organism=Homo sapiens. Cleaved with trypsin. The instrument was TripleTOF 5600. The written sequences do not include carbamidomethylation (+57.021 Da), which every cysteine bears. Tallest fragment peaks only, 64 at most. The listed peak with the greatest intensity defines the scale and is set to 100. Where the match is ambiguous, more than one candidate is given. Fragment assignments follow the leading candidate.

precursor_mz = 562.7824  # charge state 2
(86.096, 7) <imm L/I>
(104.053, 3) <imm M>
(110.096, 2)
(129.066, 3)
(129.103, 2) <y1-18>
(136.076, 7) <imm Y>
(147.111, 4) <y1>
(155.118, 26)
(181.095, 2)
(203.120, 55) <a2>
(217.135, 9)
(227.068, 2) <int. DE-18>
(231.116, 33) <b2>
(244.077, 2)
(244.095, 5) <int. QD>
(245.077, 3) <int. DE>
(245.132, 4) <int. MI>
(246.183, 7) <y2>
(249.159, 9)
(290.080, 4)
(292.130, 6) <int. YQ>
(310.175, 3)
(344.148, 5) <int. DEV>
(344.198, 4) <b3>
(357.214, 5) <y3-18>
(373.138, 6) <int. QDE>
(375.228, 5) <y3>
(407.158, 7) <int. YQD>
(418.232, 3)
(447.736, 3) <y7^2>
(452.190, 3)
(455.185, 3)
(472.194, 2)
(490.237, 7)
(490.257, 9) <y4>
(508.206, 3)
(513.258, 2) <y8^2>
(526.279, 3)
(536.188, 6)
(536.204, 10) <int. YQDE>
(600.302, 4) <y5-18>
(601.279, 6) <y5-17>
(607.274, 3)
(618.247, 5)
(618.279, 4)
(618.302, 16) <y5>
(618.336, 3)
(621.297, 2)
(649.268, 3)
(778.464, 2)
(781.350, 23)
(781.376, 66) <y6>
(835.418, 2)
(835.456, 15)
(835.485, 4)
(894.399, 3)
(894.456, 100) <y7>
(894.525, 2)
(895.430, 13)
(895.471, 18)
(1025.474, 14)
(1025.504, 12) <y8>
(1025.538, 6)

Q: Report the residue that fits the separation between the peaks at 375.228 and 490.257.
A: Subtraction gives 115.029, which matches the residue mass of aspartate (D) (115.027).

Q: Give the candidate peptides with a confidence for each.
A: VMIYQDEVK, probability 99%